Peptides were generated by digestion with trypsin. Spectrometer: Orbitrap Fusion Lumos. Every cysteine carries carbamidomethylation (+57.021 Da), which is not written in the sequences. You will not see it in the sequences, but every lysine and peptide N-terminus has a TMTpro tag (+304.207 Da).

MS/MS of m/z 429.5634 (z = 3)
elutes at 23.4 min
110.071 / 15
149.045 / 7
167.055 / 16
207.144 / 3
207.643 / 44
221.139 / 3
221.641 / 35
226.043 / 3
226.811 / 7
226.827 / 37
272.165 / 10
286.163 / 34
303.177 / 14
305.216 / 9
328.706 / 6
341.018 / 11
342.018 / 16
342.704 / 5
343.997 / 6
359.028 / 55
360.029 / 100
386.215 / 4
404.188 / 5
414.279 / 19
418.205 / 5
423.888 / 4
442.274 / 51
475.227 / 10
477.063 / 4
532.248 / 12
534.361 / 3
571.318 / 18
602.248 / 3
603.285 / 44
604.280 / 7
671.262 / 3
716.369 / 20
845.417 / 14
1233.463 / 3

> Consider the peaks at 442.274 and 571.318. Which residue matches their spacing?
The residue mass of glutamate (E) is 129.043, which matches the gap of 129.044.

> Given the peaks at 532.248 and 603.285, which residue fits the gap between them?
With a residue mass of 71.037, alanine (A) matches the gap of 71.037.

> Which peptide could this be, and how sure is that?
HELANDRQ, 0.99

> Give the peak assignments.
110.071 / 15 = imm(H)
149.045 / 7 = ?
167.055 / 16 = ?
207.144 / 3 = ?
207.643 / 44 = ?
221.139 / 3 = ?
221.641 / 35 = b1++
226.043 / 3 = ?
226.811 / 7 = ?
226.827 / 37 = ?
272.165 / 10 = ?
286.163 / 34 = b2++
303.177 / 14 = y2
305.216 / 9 = tag ion
328.706 / 6 = ?
341.018 / 11 = ?
342.018 / 16 = ?
342.704 / 5 = b3++
343.997 / 6 = ?
359.028 / 55 = ?
360.029 / 100 = ?
386.215 / 4 = ?
404.188 / 5 = ?
414.279 / 19 = a1
418.205 / 5 = y3
423.888 / 4 = precursor-NH3+++
442.274 / 51 = b1
475.227 / 10 = ?
477.063 / 4 = ?
532.248 / 12 = y4
534.361 / 3 = ?
571.318 / 18 = b2
602.248 / 3 = ?
603.285 / 44 = y5
604.280 / 7 = ?
671.262 / 3 = ?
716.369 / 20 = y6
845.417 / 14 = y7
1233.463 / 3 = ?

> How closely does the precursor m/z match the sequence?
Compared with the calculated m/z (429.5639), the error amounts to -1.2 ppm.